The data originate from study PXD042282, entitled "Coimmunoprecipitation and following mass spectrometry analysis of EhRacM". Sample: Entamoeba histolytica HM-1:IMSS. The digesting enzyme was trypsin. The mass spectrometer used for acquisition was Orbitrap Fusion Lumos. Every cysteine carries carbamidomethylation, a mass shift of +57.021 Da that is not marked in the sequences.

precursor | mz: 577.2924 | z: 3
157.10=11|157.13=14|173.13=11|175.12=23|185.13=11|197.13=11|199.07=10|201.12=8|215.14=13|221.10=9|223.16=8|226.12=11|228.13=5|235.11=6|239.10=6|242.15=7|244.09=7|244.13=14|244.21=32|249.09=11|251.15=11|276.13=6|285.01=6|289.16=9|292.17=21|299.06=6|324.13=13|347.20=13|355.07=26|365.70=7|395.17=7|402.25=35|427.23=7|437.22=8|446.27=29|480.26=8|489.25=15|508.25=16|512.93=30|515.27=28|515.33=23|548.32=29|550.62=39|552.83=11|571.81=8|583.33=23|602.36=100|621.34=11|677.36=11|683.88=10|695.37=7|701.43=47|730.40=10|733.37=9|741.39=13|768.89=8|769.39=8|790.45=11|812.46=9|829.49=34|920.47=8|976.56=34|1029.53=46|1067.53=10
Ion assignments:
mz,ion
175.12,y1 +R
289.16,y2 +N
402.25,y3 +I
515.33,y4 +I
602.36,y5 +S
701.43,y6 +V
829.49,y7 +Q
976.56,y8 +F
552.83,y9^2 +K
683.88,y11^2 +FD
741.39,y12^2 +D
249.09,b2 +M[Oxidation]T
812.46,y7-17
221.10,a2
Rank 1: M[Oxidation]TDFDKFQVSIINR (high)
PTMs: oxidation on M1; Molecular formula: C76H120N20O24S; Calculated monoisotopic mass: 1728.8505 Da; Precursor error: +2.8 ppm; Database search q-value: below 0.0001; Precursor neutral mass: 1728.855 Da; Residues whose order the peaks leave open: M1-T2, F4-D5